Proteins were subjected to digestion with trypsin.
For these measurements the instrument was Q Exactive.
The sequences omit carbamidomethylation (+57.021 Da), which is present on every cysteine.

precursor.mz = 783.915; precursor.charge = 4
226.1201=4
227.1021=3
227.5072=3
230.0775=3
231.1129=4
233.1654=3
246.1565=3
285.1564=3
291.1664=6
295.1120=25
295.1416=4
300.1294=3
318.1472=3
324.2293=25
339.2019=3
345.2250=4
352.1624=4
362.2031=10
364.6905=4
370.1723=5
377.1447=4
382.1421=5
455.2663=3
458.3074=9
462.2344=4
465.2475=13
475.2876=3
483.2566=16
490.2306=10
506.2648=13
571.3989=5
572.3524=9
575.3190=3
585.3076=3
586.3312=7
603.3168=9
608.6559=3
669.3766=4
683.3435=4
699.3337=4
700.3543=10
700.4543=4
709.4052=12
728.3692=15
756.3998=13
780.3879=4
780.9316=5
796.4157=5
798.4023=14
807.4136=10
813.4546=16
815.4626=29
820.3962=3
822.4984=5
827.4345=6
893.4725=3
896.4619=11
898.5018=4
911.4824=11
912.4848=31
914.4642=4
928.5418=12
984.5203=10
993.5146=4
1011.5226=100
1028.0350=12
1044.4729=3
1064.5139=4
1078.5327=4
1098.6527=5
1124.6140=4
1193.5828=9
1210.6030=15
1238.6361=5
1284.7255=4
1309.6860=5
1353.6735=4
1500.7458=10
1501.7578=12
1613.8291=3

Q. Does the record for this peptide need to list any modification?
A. No.

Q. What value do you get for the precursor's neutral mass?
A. 3131.631 Da, obtained as 4 × (m/z − 1.00728).

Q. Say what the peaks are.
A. 291.17 y3, 362.20 y4, 475.29 y5, 669.38 y7, 756.40 y8, 827.43 y9, 914.46 y10, 1011.52 y11, 506.26 y11^2, 1124.61 y12, 1238.64 y13, 1353.67 y14, 1500.75 y15, 1613.83 y16, 807.41 y16^2, 912.48 y18^2, 608.66 y18^3, 370.17 b5, 483.26 b6, 699.33 b8, 798.40 b9, 911.48 b10, 1210.60 b13, 1309.69 b14, 896.46 y10-18, 993.51 y11-18, 352.16 b5-18, 465.25 b6-18, 780.39 b9-18, 893.47 b10-18, 1193.58 b13-17, 226.12 internal-GPA, 230.08 internal-DN, 285.16 internal-LGN, 300.13 internal-GNQ, 324.23 internal-PII, 339.20 internal-GPAL, 377.14 internal-FDN, 490.23 internal-IFDN, 1501.76 y15 iso1

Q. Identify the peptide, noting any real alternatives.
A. GSGPALTDVLGNQVPIIFDNLPSASGHIASGK (confidence 0.99)

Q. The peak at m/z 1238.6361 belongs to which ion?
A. The peak at m/z 1238.6361 comes from y13, that is, the last 13 residues (NLPSASGHIASGK), charge 1+.